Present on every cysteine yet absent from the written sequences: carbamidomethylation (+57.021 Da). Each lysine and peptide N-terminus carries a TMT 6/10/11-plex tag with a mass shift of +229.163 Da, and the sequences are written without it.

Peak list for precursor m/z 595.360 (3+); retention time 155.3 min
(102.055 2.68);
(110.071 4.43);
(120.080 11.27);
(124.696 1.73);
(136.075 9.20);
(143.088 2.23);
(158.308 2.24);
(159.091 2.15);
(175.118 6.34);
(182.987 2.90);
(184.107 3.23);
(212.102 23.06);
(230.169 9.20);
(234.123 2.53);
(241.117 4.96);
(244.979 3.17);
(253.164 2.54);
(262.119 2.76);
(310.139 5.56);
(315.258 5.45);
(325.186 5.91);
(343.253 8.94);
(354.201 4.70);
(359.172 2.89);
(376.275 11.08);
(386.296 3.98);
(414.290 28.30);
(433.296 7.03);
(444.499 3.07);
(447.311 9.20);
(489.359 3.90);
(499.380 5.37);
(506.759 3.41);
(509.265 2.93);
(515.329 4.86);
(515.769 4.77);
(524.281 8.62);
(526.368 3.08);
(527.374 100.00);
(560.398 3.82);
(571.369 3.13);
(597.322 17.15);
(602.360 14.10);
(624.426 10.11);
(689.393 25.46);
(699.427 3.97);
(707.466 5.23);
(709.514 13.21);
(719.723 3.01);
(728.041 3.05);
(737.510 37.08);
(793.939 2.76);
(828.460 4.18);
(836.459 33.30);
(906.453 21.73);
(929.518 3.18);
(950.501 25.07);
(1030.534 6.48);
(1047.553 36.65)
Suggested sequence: IALPLPNFSSLNLR (confident)
PTMs: only the fixed ones
Elemental formula: C80[13C]4H139N20[15N]O21
Matched intensity: 73%
Cleavages seen: 11 of 13
Protein match: Vimentin (VIM, A0ABI7YXG4)
Location: 411-424
Species: Felis catus
Observed mass: 1783.058 Da
Annotated peaks: b3 at 527.374, b5 at 737.510, y9 at 1047.553, y7 at 836.459, b2 at 414.290, y6 at 689.393, y8 at 950.501, int. PN at 212.102, y5 at 602.360, a5 at 709.514, F immonium at 120.080, b4 at 624.426, whole tag at 230.169, b1 at 343.253, y9^2 at 524.281, y9-NH3 at 1030.534, y1 at 175.118, int. LPN at 325.186, a1 at 315.258, a3 at 499.380, y4 at 515.329, y9-NH3^2 at 515.769, a2 at 386.296, int. PN-CO at 184.107, int. PNF at 359.172, int. NF at 262.119, int. NF-CO at 234.123

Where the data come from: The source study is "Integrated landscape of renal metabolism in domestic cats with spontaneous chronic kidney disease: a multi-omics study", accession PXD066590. Organism: Felis catus. Cleaved with trypsin. Instrument of acquisition: Orbitrap Fusion Lumos.